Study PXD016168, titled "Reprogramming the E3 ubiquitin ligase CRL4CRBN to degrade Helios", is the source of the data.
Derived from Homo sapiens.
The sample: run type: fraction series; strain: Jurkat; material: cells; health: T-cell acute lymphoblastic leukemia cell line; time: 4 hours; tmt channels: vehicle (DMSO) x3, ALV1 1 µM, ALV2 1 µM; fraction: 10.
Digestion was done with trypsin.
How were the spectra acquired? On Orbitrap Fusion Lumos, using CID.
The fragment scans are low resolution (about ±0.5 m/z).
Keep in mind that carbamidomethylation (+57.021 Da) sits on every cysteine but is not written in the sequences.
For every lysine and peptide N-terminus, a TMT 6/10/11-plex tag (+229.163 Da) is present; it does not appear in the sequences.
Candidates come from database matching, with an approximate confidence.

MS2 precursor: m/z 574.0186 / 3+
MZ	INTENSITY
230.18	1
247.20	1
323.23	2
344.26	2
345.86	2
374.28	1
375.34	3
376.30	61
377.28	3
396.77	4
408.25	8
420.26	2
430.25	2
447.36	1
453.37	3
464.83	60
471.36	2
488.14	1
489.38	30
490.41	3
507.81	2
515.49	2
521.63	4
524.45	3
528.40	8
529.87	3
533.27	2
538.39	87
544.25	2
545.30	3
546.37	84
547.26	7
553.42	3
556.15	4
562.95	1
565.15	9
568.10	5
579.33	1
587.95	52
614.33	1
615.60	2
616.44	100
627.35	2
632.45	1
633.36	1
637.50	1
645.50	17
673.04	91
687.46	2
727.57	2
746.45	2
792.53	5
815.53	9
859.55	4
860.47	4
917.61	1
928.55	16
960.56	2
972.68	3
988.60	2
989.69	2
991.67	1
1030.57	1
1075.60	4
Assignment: ETNIQLFVGLK
Reliability: 0.99
Not ruled out: none
Mods: only the fixed ones; Molecular formula: C74[13C]8H136N16[15N]2O21; Calculated mass: 1719.0337 Da; Bonds covered: 6 of 10; Observed mass: 1719.034 Da; Order not shown by the fragments: E1-Q5
Peaks accounted for:
ion	m/z
b9^2	616.44
b10^2	673.04
b7^2	538.39
y3	546.37
y1	376.30
b6^2	464.83
b8^2	587.95
y2	489.38
y4	645.50
b6	928.55
y8-H2O^2 or y8-NH3^2	565.15
b5	815.53
b5^2	408.25
y3-H2O	528.40
y3 iso1	547.26
y5	792.53
b7	1075.60
y5^2	396.77
y6^2	453.37
y1 iso1	377.28
y2 iso1	490.41